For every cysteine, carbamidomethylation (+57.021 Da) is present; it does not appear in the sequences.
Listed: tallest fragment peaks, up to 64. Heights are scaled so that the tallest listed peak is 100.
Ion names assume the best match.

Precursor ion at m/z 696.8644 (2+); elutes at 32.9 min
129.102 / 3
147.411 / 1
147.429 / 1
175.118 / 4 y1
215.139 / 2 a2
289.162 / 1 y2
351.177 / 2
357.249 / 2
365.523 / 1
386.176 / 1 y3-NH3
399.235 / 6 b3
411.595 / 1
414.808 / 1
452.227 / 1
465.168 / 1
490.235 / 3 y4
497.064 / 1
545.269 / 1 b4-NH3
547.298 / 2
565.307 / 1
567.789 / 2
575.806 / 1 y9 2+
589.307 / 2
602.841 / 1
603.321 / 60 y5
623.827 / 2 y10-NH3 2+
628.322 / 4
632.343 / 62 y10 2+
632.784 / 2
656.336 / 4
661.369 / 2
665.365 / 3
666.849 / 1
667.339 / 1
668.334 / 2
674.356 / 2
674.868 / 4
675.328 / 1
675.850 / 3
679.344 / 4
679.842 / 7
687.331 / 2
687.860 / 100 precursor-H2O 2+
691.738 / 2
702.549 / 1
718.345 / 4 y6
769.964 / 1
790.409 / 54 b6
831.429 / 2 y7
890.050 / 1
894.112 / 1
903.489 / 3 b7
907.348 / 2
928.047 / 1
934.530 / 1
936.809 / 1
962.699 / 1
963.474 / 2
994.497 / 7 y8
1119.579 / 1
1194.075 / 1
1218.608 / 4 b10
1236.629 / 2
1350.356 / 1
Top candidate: ELRYLDLSNNR
Conf.: confident
Alternatives: -
Mods: none; Monoisotopic mass: 1391.7157 Da; Precursor mass error: -1.1 ppm; Matched intensity: 78%; Observed mass: 1391.714 Da

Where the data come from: Conditions of this sample: run type: standard. Fragment ions were generated by HCD. No biological sample was used; the peptides were synthesised.